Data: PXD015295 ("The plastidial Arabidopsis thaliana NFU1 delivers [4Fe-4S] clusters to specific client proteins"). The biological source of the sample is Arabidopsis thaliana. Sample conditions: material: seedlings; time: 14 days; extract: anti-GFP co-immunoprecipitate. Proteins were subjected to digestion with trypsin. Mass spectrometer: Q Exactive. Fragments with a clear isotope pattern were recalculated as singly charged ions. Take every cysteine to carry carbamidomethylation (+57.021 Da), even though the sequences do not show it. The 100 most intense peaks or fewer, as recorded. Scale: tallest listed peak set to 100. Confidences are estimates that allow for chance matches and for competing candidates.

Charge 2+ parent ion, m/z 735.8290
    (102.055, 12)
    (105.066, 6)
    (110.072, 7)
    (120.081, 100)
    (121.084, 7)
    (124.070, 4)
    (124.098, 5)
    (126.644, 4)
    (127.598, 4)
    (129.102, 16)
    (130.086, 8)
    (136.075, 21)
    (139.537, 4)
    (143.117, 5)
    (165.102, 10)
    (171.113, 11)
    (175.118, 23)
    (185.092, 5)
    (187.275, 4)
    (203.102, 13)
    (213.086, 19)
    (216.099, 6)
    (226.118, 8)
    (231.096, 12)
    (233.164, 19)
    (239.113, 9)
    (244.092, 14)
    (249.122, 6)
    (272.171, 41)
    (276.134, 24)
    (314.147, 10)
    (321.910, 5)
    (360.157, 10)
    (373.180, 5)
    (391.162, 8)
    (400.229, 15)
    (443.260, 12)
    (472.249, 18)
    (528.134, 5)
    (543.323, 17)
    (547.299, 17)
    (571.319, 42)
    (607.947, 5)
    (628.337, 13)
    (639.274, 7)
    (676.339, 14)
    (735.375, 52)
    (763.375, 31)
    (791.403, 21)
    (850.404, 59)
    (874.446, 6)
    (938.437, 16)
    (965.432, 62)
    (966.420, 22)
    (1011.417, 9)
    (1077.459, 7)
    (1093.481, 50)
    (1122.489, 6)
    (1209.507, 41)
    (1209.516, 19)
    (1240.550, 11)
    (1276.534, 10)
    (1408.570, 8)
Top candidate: ETFQDSSEFQPR (prob. 99%)
PTMs: none; Molecular formula: C63H91N17O24; Share of listed intensity explained: 53%; Precursor neutral mass: 1469.643 Da; Peptide ends: one end was not made by the enzyme; Order not shown by the fragments: E1-T2
Peak identities: 175.118 is y1, 272.171 is y2, 400.229 is y3, 547.299 is y4, 676.339 is y5, 763.375 is y6, 850.404 is y7, 965.432 is y8, 1093.481 is y9, 1240.550 is y10, 231.096 is b2, 373.180 is y6-H2O²⁺, 213.086 is b2-H2O, 360.157 is b3-H2O, 102.055 is a1, 203.102 is a2, 216.099 is int. QD-CO, 226.118 is int. QP, 244.092 is int. QD, 249.122 is int. TF, 276.134 is int. FQ, 391.162 is int. FQD, 120.081 is immonium F, 121.084 is immonium F isotope